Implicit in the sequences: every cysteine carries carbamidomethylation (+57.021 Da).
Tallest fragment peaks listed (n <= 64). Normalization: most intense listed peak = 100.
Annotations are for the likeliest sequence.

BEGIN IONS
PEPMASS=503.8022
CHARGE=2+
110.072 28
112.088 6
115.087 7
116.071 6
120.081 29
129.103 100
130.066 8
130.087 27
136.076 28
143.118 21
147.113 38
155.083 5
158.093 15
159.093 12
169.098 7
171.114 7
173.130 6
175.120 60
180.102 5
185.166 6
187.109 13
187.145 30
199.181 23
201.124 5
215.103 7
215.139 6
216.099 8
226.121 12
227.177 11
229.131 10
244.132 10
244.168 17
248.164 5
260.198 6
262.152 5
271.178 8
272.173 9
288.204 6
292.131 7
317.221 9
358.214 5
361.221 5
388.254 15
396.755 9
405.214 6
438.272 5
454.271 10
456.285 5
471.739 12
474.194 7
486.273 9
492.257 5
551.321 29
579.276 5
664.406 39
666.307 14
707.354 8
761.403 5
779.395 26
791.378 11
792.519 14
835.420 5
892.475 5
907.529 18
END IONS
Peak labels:
147.113 → y1 +K
260.198 → y2 +L
317.221 → y3 +G
388.254 → y4 +A
551.321 → y5 +Y
664.406 → y6 +L
396.755 → y7++ +K
907.529 → y8 +D
454.271 → y8++
215.103 → b2 +VD
456.285 → b4 +KL
129.103 → y1-H2O
130.087 → y1-NH3
438.272 → b4-H2O
187.109 → a2
292.131 → internal YAG
405.214 → internal LYAG
136.076 → imm(Y)
Suggested sequence: VDKLYAGLK (99%)
Formula: C47H79N11O13; Monoisotopic mass: 1005.5859 Da; Intensity explained: 41%; Neutral mass: 1005.590 Da; Order taken from the database: none

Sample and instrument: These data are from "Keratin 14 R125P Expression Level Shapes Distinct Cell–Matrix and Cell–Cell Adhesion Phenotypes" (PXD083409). This one is from Homo sapiens. Experimental condition: material: integrin adhesion complexes from keratinocytes; time: 72 h culture; extract: DTBP-crosslinked integrin adhesion complex isolation, in-gel trypsin digestion. Protease for the digest: trypsin. MS used: Q Exactive HF.